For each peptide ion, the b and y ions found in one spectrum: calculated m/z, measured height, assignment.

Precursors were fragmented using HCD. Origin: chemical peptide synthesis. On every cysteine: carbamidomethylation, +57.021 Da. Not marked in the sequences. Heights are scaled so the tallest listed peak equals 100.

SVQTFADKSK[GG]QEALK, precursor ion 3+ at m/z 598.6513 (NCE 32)
147.113 38 y1
187.108 46 b2
260.197 19 y2
315.166 14 b3
331.234 15 y3
416.214 8 b4
460.277 9 y4
523.304 23 y8^2
563.282 4 b5
580.817 30 y9^2
588.335 14 y5
616.336 61 y10^2
689.870 86 y11^2
740.394 100 y12^2
804.423 50 y13^2
830.473 17 y6
917.505 34 y7
1045.600 12 y8
1160.627 13 y9
1231.664 12 y10
1378.733 4 y11

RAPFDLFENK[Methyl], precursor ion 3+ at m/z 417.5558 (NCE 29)
161.128 7 y1
163.103 1 b3^2
228.146 28 b2
275.171 31 y2
276.145 5 y4^2
325.198 8 b3
404.214 28 y3
472.267 20 b4
551.282 61 y4
587.294 100 b5
664.366 13 y5
700.378 14 b6
779.393 6 y6

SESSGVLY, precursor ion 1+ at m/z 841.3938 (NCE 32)
217.082 86 b2
295.165 76 y2
304.114 44 b3
448.167 86 b5
547.236 100 b6
660.320 34 b7

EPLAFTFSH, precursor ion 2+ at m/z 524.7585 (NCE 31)
156.077 100 y1
227.103 4 b2
243.109 46 y2
319.650 4 y5^2
340.187 3 b3
390.177 23 y3
411.224 3 b4
460.237 11 y8^2
491.225 60 y4
558.292 2 b5
638.293 72 y5
709.330 44 y6
822.414 21 y7

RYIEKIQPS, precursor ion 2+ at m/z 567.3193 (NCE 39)
106.050 8 y1
203.103 100 y2
320.172 5 b2
402.242 7 b6^2
433.256 15 b3
466.272 6 b7^2
562.298 67 b4
690.393 46 b5
803.477 17 b6
931.536 32 b7

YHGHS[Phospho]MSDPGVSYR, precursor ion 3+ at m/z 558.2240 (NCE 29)
175.119 6 y1
248.109 1 b4^2
301.130 14 b2
331.608 4 b5^2
338.182 3 y2
339.682 84 y6^2
358.151 1 b3
397.128 2 b6^2
397.196 3 y7^2
425.214 27 y3
440.644 6 b7^2
495.210 4 b4
498.158 37 b8^2
524.283 16 y4
575.195 5 b10^2
581.304 42 y5
678.357 100 y6
686.771 5 y12^2
755.301 1 y13^2
793.384 8 y7
880.416 6 y8
995.308 14 b8
1149.382 1 b10

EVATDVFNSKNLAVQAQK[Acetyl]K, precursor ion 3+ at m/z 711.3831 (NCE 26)
147.113 3 y1
229.118 16 b2
300.155 4 b3
317.218 5 y2
322.690 3 y5^2
372.224 6 y6^2
401.203 2 b4
407.743 2 y7^2
445.277 4 y3
516.230 2 b5
516.314 18 y4
603.293 2 b11^2
615.298 2 b6
628.870 4 y11^2
644.373 25 y5
659.836 4 b12^2
685.891 16 y12^2
695.354 2 b13^2
743.441 28 y6
759.425 47 y13^2
808.960 23 y14^2
814.478 21 y7
866.473 40 y15^2
916.997 41 y16^2
927.562 4 y8
952.515 100 y17^2
1002.050 2 y18^2
1041.605 5 y9
1205.580 2 b11

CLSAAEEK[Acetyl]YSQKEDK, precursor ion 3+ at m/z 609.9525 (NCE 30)
147.113 9 y1
262.140 15 y2
274.122 23 b2
361.154 10 b3
367.688 2 y6^2
391.182 5 y3
503.228 1 b5
519.277 7 y4
534.272 5 y8^2
598.793 7 y9^2
632.271 1 b6
647.336 3 y5
663.315 14 y10^2
698.833 28 y11^2
734.368 40 y6
777.868 100 y13^2
834.410 9 y14^2
897.431 19 y7
1067.537 11 y8
1196.579 8 y9
1325.622 3 y10
1396.659 1 y11

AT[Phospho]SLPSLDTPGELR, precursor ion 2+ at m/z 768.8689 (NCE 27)
175.119 3 y1
288.203 3 y2
340.090 4 b3
453.174 4 b4
542.785 42 y10^2
571.320 13 y5
599.327 4 y11^2
672.367 11 y6
787.394 11 y7
900.479 6 y8
987.511 6 y9
1084.563 100 y10
1197.647 2 y11